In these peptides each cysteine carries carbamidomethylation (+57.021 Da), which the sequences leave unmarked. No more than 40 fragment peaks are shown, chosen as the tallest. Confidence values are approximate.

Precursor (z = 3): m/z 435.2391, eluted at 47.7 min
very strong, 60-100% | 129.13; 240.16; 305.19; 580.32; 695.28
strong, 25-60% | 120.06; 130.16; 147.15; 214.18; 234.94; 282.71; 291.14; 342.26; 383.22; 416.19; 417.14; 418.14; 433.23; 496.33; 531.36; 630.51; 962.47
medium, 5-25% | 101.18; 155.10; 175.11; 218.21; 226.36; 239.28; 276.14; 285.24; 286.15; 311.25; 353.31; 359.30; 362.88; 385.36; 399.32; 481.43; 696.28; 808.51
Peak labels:
| m/z | ion |
|---|---|
| 120.06 | immonium F |
| 129.13 | y1-H2O |
| 147.15 | y1 |
| 342.26 | b3 |
| 353.31 | y7²⁺ |
| 359.30 | y3 |
| 531.36 | y10²⁺ |
| 962.47 | y9 |
Leading candidate: NQVEQAGFAVLK
Reliability: 99%
PTMs: none
Formula: C58H94N16O18
Theoretical neutral mass: 1302.6932 Da
Bonds covered: 5 of 11
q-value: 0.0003
Neutral mass: 1302.695 Da
Order taken from the database: N1-Q2, E4-Q5, A6-A9, V10-L11

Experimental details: The protease here was trypsin. Tandem mass spectra were obtained on Orbitrap Fusion Lumos. Fragments were measured at unit resolution, so match them within 0.5 m/z.